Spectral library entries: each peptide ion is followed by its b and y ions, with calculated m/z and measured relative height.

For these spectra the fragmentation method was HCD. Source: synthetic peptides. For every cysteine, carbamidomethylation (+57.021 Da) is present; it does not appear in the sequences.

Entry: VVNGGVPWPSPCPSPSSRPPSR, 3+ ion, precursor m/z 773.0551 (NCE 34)
175.119 : 75 [y(1)]
199.144 : 56 [b(2)]
313.187 : 46 [b(3)]
427.230 : 94 [b(5)]
456.257 : 80 [y(4)]
534.283 : 24 [y(10)^2]
662.825 : 110 [y(12)^2]
706.341 : 29 [y(13)^2]
754.867 : 543 [y(14)^2]
847.907 : 98 [y(15)^2]
883.474 : 19 [y(8)]
896.433 : 999 [y(16)^2]
945.968 : 32 [y(17)^2]
974.478 : 44 [y(18)^2]
1002.989 : 69 [y(19)^2]
1060.010 : 178 [y(20)^2]
1067.559 : 23 [y(10)]
1324.643 : 20 [y(12)]
1508.727 : 24 [y(14)]

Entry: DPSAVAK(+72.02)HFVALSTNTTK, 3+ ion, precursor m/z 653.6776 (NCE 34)
147.113 : 195 [y(1)]
175.108 : 18 [y(3)^2]
213.087 : 479 [b(2)]
248.160 : 217 [y(2)]
300.119 : 422 [b(3)]
349.208 : 182 [y(3)]
371.156 : 241 [b(4)]
382.711 : 24 [y(7)^2]
439.722 : 89 [b(8)^2]
463.251 : 88 [y(4)]
470.225 : 131 [b(5)]
513.256 : 64 [b(9)^2]
541.262 : 49 [b(6)]
562.790 : 30 [b(10)^2]
564.299 : 191 [y(5)]
609.828 : 387 [y(11)^2]
651.331 : 654 [y(6)]
709.886 : 256 [y(12)^2]
741.378 : 49 [b(7)]
745.404 : 330 [y(13)^2]
764.415 : 444 [y(7)]
794.938 : 390 [y(14)^2]
830.457 : 303 [y(15)^2]
835.452 : 999 [y(8)]
873.973 : 540 [y(16)^2]
878.437 : 93 [b(8)]
934.520 : 689 [y(9)]
1025.505 : 71 [b(9)]
1081.589 : 666 [y(10)]
1124.573 : 34 [b(10)]
1195.611 : 69 [b(11)]
1218.648 : 382 [y(11)]
1418.764 : 37 [y(12)]
1489.801 : 50 [y(13)]

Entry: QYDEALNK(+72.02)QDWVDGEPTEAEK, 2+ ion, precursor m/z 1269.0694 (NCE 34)
147.113 : 97 [y(1)]
276.155 : 70 [y(2)]
347.193 : 190 [y(3)]
407.156 : 66 [b(3)]
476.235 : 83 [y(4)]
536.199 : 62 [b(4)]
577.283 : 69 [y(5)]
607.236 : 96 [b(5)]
674.336 : 999 [y(6)]
803.378 : 76 [y(7)]
860.400 : 416 [y(8)]
975.427 : 327 [y(9)]
1074.495 : 197 [y(10)]
1260.574 : 204 [y(11)]
1375.601 : 98 [y(12)]
1503.660 : 81 [y(13)]
1703.776 : 66 [y(14)]

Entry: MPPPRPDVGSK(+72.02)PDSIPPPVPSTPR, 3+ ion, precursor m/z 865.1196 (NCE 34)
175.119 : 85 [y(1)]
229.101 : 32 [b(2)]
272.172 : 25 [y(2)]
279.156 : 26 [y(5)^2]
326.153 : 23 [b(3)]
373.219 : 6 [y(3)]
377.216 : 31 [y(7)^2]
396.197 : 6 [b(7)^2]
425.743 : 451 [y(8)^2]
460.251 : 7 [y(4)]
474.242 : 9 [b(9)^2]
474.269 : 350 [y(9)^2]
557.304 : 184 [y(5)]
579.307 : 14 [b(5)]
617.816 : 28 [b(11)^2]
656.373 : 20 [y(6)]
676.360 : 8 [b(6)]
723.856 : 15 [b(13)^2]
753.425 : 260 [y(7)]
767.372 : 14 [b(14)^2]
791.387 : 49 [b(7)]
850.478 : 233 [y(8)]
872.440 : 21 [b(16)^2]
890.455 : 16 [b(8)]
947.531 : 999 [y(9)]
1034.509 : 35 [b(10)]
1060.615 : 19 [y(10)]
1147.647 : 24 [y(11)]
1183.129 : 51 [y(22)^2]
1234.625 : 178 [b(11)]
1262.674 : 7 [y(12)]
1359.727 : 54 [y(13)]
1446.705 : 56 [b(13)]
1533.737 : 62 [b(14)]
1646.821 : 113 [b(15)]

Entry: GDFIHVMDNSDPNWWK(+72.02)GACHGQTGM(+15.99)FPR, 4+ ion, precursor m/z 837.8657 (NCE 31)
173.056 : 24 [b(2)]
175.119 : 241 [y(1)]
272.172 : 196 [y(2)]
312.152 : 95 [y(5)^2]
320.124 : 189 [b(3)]
419.240 : 96 [y(3)]
426.705 : 65 [y(7)^2]
433.208 : 168 [b(4)]
515.227 : 37 [b(9)^2]
523.745 : 89 [y(9)^2]
558.743 : 39 [b(10)^2]
570.267 : 544 [b(5)]
603.761 : 10 [y(10)^2]
623.297 : 104 [y(5)]
636.287 : 82 [y(15)^3]
667.790 : 233 [y(12)^2]
669.336 : 306 [b(6)]
724.345 : 112 [y(6)]
800.376 : 40 [b(7)]
814.013 : 23 [b(20)^3]
814.844 : 61 [b(14)^2]
852.403 : 999 [y(7)]
860.888 : 10 [y(14)^2]
909.389 : 73 [b(23)^3]
909.425 : 349 [y(8)]
915.403 : 313 [b(8)]
953.927 : 74 [y(15)^2]
1010.446 : 12 [y(25)^3]
1029.446 : 40 [b(9)]
1036.452 : 27 [b(17)^2]
1046.484 : 124 [y(9)]
1059.475 : 40 [y(17)^2]
1116.478 : 11 [b(10)]
1116.989 : 11 [y(18)^2]
1231.505 : 539 [b(11)]
1442.600 : 207 [b(13)]
1534.689 : 33 [y(13)]
1628.680 : 14 [b(14)]
1814.759 : 12 [b(15)]

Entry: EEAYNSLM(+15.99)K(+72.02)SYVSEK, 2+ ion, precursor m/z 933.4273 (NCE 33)
147.113 : 318 [y(1)]
259.092 : 585 [b(2)]
276.155 : 155 [y(2)]
330.130 : 512 [b(3)]
363.187 : 999 [y(3)]
462.256 : 381 [y(4)]
493.193 : 42 [b(4)]
530.255 : 45 [y(8)^2]
625.319 : 311 [y(5)]
712.351 : 660 [y(6)]
912.467 : 441 [y(7)]
1059.503 : 346 [y(8)]
1172.587 : 157 [y(9)]
1259.619 : 286 [y(10)]
1373.662 : 206 [y(11)]
1536.725 : 57 [y(12)]
1607.762 : 30 [y(13)]

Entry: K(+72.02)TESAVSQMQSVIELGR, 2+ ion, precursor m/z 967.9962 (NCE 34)
175.119 : 156 [y(1)]
232.140 : 164 [y(2)]
302.171 : 274 [b(2)]
345.224 : 215 [y(3)]
431.214 : 163 [b(3)]
474.267 : 216 [y(4)]
518.246 : 70 [b(4)]
587.351 : 224 [y(5)]
589.283 : 72 [b(5)]
686.420 : 84 [y(6)]
688.351 : 45 [b(6)]
773.452 : 199 [y(7)]
775.383 : 22 [b(7)]
901.510 : 159 [y(8)]
1032.551 : 313 [y(9)]
1160.609 : 220 [y(10)]
1247.641 : 999 [y(11)]
1346.710 : 397 [y(12)]
1417.747 : 182 [y(13)]
1504.779 : 205 [y(14)]
1633.821 : 137 [y(15)]
1734.869 : 29 [y(16)]

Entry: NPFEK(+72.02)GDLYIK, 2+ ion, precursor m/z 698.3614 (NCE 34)
147.113 : 671 [y(1)]
212.103 : 234 [b(2)]
260.197 : 502 [y(2)]
359.171 : 307 [b(3)]
373.179 : 175 [b(6)^2]
423.260 : 356 [y(3)]
454.758 : 99 [y(7)^2]
488.214 : 152 [b(4)]
519.279 : 27 [y(8)^2]
536.344 : 486 [y(4)]
592.814 : 59 [y(9)^2]
641.340 : 497 [y(10)^2]
651.371 : 83 [y(5)]
688.330 : 52 [b(5)]
708.393 : 999 [y(6)]
745.352 : 21 [b(6)]
860.378 : 159 [b(7)]
908.509 : 816 [y(7)]
973.463 : 111 [b(8)]
1037.551 : 831 [y(8)]
1136.526 : 53 [b(9)]
1184.620 : 587 [y(9)]
1281.672 : 53 [y(10)]